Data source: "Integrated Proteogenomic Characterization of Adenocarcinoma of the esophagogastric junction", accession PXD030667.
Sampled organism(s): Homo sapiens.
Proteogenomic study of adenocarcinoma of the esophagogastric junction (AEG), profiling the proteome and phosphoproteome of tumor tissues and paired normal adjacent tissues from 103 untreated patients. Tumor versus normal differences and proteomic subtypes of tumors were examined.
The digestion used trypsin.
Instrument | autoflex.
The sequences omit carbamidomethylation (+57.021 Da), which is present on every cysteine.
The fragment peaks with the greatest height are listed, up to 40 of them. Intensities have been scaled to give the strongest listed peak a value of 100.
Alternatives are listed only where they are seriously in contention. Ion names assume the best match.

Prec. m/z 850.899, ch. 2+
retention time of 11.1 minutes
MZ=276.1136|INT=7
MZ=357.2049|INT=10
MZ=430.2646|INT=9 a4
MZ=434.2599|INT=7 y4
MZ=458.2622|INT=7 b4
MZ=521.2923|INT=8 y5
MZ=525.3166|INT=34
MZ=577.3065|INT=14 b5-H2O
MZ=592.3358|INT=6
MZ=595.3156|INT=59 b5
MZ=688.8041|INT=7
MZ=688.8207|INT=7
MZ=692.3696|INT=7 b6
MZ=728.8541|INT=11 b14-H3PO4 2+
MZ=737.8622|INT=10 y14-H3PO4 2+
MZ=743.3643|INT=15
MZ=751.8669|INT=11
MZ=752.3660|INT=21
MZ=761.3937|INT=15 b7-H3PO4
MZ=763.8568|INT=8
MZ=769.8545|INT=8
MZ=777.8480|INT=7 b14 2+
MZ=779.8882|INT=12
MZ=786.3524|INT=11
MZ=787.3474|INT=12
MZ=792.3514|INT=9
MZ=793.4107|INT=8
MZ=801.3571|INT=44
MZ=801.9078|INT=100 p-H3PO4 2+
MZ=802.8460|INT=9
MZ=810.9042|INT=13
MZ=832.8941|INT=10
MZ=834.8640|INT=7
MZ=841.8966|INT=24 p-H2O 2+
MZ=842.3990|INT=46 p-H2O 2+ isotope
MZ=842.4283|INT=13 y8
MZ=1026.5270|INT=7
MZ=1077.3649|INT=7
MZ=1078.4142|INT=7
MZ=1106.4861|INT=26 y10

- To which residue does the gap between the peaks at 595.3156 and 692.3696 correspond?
  gap=97.0540; residue=proline (P); residue mass=97.0528

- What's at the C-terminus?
  K, lysine.

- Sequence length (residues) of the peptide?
  15 amino acid residues.

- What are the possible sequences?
  KIDTHPS[+79.9663]PSHSSTVK [98%]

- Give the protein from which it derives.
  THO complex subunit 2 (THOC2, Q8NI27), residues 1411 to 1425.

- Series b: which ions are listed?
  b4, b5, b6 and b14.

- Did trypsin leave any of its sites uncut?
  1; cleavage was missed after K1.